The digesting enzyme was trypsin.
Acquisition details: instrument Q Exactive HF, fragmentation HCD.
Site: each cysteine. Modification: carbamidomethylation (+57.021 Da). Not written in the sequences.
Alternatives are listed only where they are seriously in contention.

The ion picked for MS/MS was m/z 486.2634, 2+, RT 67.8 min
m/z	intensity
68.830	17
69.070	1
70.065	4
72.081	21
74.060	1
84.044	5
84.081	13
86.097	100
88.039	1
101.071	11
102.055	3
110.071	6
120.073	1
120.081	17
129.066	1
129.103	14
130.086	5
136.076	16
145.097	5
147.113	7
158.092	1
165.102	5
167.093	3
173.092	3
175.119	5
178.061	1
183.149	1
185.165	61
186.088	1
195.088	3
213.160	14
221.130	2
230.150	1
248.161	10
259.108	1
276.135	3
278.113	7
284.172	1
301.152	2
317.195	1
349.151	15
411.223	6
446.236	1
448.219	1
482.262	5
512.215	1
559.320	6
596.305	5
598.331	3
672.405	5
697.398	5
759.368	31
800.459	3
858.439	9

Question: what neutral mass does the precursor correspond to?
First m/z − 1.00728, then × 2: 970.512 Da.

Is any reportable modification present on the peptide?
No, none.

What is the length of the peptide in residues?
Residue count: 8.

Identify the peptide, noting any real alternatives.
- IVYNAYTK - 0.99

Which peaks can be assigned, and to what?
72.081 = Imm-V, 74.060 = Imm-T, 84.081 = Imm-K-NH3, 86.097 = Imm-L/I, 129.103 = y1-H2O, 130.086 = y1-NH3, 136.076 = Imm-Y, 147.113 = y1, 158.092 = int(NA-CO), 185.165 = a2, 186.088 = int(NA), 213.160 = b2, 230.150 = y2-H2O, 248.161 = y2, 278.113 = int(YN), 349.151 = int(YNA), 411.223 = y3, 448.219 = int(VYNA), 482.262 = y4, 512.215 = int(YNAY), 596.305 = y5, 759.368 = y6, 858.439 = y7

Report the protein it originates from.
32 kDa beta-galactoside-binding lectin lec-3 (lec-3, Q09581), residues 67 to 74.

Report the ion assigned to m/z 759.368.
The m/z 759.368 peak is y6, meaning the last 6 residues (YNAYTK), charge 1+.

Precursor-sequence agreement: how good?
The deviation from the calculated m/z of 486.2635 is -0.1 ppm.

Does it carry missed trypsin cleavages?
The peptide contains none.